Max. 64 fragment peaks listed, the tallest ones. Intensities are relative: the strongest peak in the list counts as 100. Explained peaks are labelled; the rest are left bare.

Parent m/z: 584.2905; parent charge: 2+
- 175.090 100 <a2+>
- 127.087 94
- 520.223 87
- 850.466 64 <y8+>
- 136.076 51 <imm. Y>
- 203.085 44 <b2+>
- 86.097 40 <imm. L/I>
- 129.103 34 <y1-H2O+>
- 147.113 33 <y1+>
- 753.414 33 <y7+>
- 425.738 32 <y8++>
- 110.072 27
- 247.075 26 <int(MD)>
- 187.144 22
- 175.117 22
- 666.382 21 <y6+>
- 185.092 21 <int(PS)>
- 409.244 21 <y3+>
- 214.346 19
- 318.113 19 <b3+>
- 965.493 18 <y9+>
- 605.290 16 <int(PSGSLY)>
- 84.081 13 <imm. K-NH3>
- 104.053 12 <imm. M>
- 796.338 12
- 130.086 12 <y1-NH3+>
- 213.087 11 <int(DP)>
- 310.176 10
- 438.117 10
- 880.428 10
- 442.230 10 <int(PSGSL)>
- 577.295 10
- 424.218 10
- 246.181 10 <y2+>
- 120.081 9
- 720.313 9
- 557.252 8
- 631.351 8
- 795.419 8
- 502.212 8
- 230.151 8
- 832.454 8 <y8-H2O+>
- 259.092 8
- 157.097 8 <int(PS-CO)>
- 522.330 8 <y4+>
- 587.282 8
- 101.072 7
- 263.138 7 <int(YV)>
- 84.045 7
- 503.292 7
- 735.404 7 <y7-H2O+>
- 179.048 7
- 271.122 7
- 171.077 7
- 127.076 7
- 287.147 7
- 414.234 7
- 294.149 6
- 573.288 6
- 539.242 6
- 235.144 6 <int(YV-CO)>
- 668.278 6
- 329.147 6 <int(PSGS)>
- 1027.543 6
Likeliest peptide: AMDPSGSLYVK
Est. probability: 99%
Mods: none
Formula: C51H82N12O17S
Calculated mass: 1166.5642 Da
Mass error: +2.0 ppm
Matched intensity: 58%
Bonds covered: 8 of 10
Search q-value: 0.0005
Protein: Retinol dehydrogenase (Rdh8, D3Z6W3)

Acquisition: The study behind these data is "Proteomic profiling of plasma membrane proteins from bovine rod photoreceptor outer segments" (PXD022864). The study covers Bos taurus and Mus musculus. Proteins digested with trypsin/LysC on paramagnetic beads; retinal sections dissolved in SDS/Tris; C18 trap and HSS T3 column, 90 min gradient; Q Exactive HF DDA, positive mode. The sample: material: retina serial section; section number: 5. Proteins were digested with trypsin. Measured on Q Exactive HF (HCD).